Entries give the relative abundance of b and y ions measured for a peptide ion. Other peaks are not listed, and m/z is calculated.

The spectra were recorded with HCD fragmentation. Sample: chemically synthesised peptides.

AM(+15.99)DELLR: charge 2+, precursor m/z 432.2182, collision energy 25
175.12;14 (y1)
219.08;14 (b2)
288.20;7 (y2)
334.11;5 (b3)
396.70;20 (y6++)
401.29;11 (y3)
530.33;14 (y4)
645.36;100 (y5)
792.39;5 (y6)

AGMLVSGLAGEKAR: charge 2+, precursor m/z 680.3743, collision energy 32
175.12;6 (y1)
246.16;2 (y2)
260.11;40 (b3)
373.19;30 (b4)
374.25;5 (y3)
401.23;3 (y8++)
444.75;8 (y9++)
472.26;7 (b5)
494.28;9 (y10++)
503.29;2 (y4)
550.82;10 (y11++)
559.29;2 (b6)
560.32;14 (y5)
616.34;5 (y12++)
631.35;21 (y6)
644.86;2 (y13++)
729.40;1 (b8)
744.44;7 (y7)
801.46;31 (y8)
888.49;100 (y9)
987.56;42 (y10)
1100.64;7 (y11)

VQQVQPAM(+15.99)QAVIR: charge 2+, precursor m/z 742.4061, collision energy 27
175.12;5 (y1)
228.13;38 (b2)
288.20;5 (y2)
356.19;56 (b3)
387.27;3 (y3)
451.25;6 (y8++)
455.26;23 (b4)
458.31;2 (y4)
515.28;2 (y9++)
583.32;11 (b5)
586.37;3 (y5)
628.84;6 (y11++)
692.87;3 (y12++)
733.40;3 (y6)
804.44;2 (y7)
901.49;100 (y8)
1029.55;39 (y9)
1128.62;18 (y10)
1256.68;14 (y11)

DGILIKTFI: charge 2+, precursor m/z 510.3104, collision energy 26
132.10;26 (y1)
173.06;6 (b2)
279.17;10 (y2)
286.14;60 (b3)
367.74;7 (y6++)
371.23;17 (b7++)
380.22;5 (y3)
399.22;25 (b4)
424.29;6 (y7++)
508.31;48 (y4)
512.31;10 (b5)
621.40;82 (y5)
640.40;3 (b6)
734.48;100 (y6)
741.45;18 (b7)
847.57;5 (y7)
888.52;22 (b8)

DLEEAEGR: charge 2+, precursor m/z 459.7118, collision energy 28
175.12;3 (y1)
216.61;2 (y4++)
229.12;45 (b2)
232.14;20 (y2)
345.66;1 (y6++)
358.16;9 (b3)
361.18;13 (y3)
402.20;1 (y7++)
432.22;36 (y4)
487.20;2 (b4)
561.26;61 (y5)
690.31;100 (y6)

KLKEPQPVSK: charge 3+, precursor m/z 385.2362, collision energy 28
147.11;17 (y1)
215.64;21 (y4++)
234.14;48 (y2)
242.19;13 (b2)
298.69;23 (b5++)
328.19;14 (y6++)
333.21;13 (y3)
362.72;10 (b6++)
411.25;3 (b7++)
430.27;100 (y4)
456.76;12 (y8++)
460.78;4 (b8++)
499.32;6 (b4)
504.30;3 (b9++)
513.30;14 (y9++)
655.38;24 (y6)
724.44;6 (b6)
784.42;12 (y7)